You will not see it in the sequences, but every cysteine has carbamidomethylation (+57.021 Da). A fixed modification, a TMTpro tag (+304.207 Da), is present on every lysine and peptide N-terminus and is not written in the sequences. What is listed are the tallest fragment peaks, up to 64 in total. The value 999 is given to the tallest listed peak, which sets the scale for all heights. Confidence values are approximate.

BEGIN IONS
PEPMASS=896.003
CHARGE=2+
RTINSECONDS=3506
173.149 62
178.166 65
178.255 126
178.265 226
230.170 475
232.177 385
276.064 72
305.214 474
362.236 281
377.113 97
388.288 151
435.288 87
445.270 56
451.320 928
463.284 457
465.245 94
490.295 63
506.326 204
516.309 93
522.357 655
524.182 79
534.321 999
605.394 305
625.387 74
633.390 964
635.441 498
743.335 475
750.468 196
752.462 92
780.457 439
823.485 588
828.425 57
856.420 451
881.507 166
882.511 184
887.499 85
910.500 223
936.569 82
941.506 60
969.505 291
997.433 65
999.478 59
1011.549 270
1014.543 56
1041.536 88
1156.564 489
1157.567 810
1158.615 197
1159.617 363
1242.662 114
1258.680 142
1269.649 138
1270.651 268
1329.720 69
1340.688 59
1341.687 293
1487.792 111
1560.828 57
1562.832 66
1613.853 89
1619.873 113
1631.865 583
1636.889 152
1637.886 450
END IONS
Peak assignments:
451.320: y1
522.357: y2
635.441: y3
750.468: y4
910.500: y5
1011.549: y6
1158.615: y7
362.236: b1
463.284: b2
534.321: b3
633.390: b4
780.457: b5
881.507: b6
1041.536: b7
1156.564: b8
1269.649: b9
1340.688: b10
445.270: b2-H2O
516.309: b3-H2O
435.288: a2
506.326: a3
605.394: a4
752.462: a5
276.064: int. CD
377.113: int. TCD
524.182: int. FTCD
305.214: cleaved tag
882.511: b6 M+1
Peptide call: GTAVFTCDIAK [0.99]
Molecular formula: C67[13C]14H133N15[15N]4O23S
Calculated mass: 1789.9894 Da
Source protein: Titin (Ttn, A2ASS6)
Residues: 13110-13120
Organism: Mus musculus

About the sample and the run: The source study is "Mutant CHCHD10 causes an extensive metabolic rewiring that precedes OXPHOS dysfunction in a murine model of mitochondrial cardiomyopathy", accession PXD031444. The sample analysed here came from Mus musculus. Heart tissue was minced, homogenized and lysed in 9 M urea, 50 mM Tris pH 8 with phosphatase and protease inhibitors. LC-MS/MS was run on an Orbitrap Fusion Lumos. Sample conditions: material: heart. Enzyme used for proteolysis: trypsin. Precursors were fragmented using HCD; instrument: Orbitrap Fusion Lumos.